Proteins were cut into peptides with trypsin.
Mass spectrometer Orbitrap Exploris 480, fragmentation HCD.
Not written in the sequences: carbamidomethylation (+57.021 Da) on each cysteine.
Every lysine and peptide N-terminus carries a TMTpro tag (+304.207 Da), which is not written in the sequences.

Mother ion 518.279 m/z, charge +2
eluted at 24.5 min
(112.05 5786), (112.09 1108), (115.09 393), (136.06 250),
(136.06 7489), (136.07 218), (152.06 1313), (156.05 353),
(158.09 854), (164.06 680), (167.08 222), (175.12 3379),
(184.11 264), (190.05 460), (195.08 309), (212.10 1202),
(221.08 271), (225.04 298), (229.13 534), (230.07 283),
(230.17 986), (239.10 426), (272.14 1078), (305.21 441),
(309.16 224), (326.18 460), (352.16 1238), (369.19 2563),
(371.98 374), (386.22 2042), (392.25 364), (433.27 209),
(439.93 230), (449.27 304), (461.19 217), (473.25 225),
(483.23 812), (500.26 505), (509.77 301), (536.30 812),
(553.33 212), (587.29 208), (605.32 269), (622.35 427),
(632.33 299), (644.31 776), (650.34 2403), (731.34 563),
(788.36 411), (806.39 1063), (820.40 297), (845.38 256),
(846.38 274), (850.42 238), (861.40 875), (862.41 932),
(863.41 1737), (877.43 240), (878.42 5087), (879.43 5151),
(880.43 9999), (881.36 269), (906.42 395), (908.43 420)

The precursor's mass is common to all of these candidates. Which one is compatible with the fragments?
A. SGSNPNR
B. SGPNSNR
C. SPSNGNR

Final answer: A, SGSNPNR. Matches (b and y ions) = 9 for A, 5 for B and 3 for C.

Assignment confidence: 0.99
Identified fragments: 175.12 y1; 369.19 y3-NH3; 650.34 b4; 386.22 y3; 112.09 imm. R-NH3; 272.14 y2-NH3; 158.09 y1-NH3; 483.23 y4-NH3; 536.30 b3; 644.31 y6; 500.26 y4; 305.21 tag ion; 622.35 a4; 392.25 b1; 449.27 b2; 509.77 precursor-NH3++; 632.33 b4-H2O; 587.29 y5